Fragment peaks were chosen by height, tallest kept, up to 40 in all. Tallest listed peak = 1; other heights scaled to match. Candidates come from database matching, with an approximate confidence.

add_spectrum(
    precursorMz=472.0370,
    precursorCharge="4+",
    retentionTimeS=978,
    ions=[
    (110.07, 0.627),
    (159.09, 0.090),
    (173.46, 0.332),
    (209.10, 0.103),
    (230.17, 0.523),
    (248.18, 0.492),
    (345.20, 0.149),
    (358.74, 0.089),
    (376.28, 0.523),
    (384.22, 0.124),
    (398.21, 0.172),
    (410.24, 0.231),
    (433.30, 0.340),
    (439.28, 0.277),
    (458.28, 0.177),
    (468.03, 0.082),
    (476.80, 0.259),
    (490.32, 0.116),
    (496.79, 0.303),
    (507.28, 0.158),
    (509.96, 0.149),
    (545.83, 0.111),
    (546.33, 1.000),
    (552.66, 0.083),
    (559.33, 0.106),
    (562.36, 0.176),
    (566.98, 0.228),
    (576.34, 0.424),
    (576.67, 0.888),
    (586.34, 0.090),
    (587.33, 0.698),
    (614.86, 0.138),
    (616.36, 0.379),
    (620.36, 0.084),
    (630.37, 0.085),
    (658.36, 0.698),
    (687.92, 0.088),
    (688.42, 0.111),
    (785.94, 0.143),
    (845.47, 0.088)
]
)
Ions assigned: 376.28 -> y1+ +K[TMT6plex] | 562.36 -> y2+ +W | 410.24 -> y4++ +EQ | 358.74 -> b2++ +[TMT6plex]-EK[TMT6plex] | 576.34 -> y7-H2O++ | 476.80 -> b4-NH3++ | 159.09 -> W immonium | 230.17 -> cleaved tag
Possible sequences:
* [TMT6plex]-EK[TMT6plex]PRPEQWK[TMT6plex] (0.98)
Chemical formula: C78[13C]12H144N19[15N]3O21; Theoretical neutral mass: 1884.1190 Da; Precursor mass error: -0.1 ppm; Matched intensity: 21%; Backbone bonds with an ion: 4 of 8; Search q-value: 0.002; Source protein: DENN domain-containing protein 3 (DENND3, A2RUS2); Species: Homo sapiens; Measured neutral mass: 1884.119 Da

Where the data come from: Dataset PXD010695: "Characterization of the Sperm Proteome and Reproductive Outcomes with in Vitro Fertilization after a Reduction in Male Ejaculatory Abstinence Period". The material is from Homo sapiens. The sample: material: sperm from semen; clinical group: normal. Digestion enzyme: trypsin. Mass spectrometer: Orbitrap Fusion. Fragmentation method: HCD.